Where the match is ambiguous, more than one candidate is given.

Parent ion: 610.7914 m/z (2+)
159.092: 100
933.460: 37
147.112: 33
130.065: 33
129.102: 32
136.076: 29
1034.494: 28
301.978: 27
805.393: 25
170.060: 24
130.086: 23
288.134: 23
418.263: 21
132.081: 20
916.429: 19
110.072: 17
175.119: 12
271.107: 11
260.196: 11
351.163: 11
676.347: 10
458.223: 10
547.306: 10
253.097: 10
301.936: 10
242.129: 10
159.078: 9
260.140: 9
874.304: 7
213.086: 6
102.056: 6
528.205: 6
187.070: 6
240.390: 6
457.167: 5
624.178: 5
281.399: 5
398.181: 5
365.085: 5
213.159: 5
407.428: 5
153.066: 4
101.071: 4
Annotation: 147.11 y1 +K; 260.20 y2 +L; 418.26 y4 +SA; 547.31 y5 +E; 676.35 y6 +E; 805.39 y7 +E; 933.46 y8 +Q; 1034.49 y9 +T; 288.13 b2 +WT; 129.10 y1-H2O; 130.09 y1-NH3; 916.43 y8-NH3; 458.22 y8-H2O++; 398.18 b3-H2O; 528.21 b4-NH3; 260.14 a2; 101.07 imm. Q; 102.06 imm. E; 159.09 imm. W
Peptide call: WTQEEESALK
ID confidence: 0.99
Modified residues: none; Calculated mass: 1219.5721 Da; Error: -3.1 ppm; Matched intensity: 59%; Precursor neutral mass: 1219.568 Da; Residues the ladder does not order: S7-A8

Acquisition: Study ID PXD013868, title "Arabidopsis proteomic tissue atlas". Sample organism: Arabidopsis thaliana. The sample: strain: Columbia-0; genotype: wild type. The digest was prepared with trypsin. MS2 spectra: HCD, acquired on Q Exactive HF.